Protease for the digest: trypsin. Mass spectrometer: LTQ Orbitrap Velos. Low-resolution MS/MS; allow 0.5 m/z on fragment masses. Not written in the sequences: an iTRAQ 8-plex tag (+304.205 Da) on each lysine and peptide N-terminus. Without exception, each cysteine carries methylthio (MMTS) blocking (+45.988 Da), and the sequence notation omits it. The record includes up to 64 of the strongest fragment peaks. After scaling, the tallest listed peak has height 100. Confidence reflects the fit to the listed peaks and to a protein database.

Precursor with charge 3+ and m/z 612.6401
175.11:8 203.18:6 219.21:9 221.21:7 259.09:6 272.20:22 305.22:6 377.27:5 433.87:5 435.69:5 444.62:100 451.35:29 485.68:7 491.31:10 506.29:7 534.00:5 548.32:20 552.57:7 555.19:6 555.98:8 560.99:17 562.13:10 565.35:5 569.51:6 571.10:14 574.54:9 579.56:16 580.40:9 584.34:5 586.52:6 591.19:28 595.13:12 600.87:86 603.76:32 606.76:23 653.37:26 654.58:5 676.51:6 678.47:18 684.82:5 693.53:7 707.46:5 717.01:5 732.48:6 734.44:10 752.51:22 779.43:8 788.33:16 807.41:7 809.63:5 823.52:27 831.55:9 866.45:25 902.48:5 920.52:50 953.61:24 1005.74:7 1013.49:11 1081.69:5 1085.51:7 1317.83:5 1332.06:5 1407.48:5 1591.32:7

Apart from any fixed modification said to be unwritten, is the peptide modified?
Modifications to report: none.

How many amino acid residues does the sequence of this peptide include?
Residues: 15.

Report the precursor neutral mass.
Using (m/z − 1.00728) × 3, the mass is 1834.898 Da.

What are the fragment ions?
y1 = 175.11, y8 2+ = 433.87, b3 = 506.29, b9-H2O 2+ = 571.10, y5 = 591.19, prec-H2O 3+ = 606.76, b4 = 653.37, y6 = 678.47, b5-H2O = 734.44, b5 = 752.51, y7 = 779.43, b13 2+ = 788.33, b6 = 823.52, b14 2+ = 831.55, y8 = 866.45, y9 = 1013.49

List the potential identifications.
1) GSGFVAFSTSEEASR	confident

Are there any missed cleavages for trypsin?
None present.

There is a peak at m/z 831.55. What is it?
For m/z 831.55, the assignment is b14 2+: the first 14 residues (GSGFVAFSTSEEAS), charge 2+.

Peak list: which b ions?
b3, b4, b5, b6, b13 and b14.

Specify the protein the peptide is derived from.
Polyadenylate-binding protein (VIT_18s0001g10170, A5B5N0), residues 341 to 355 (other genes whose proteins hold it: 2).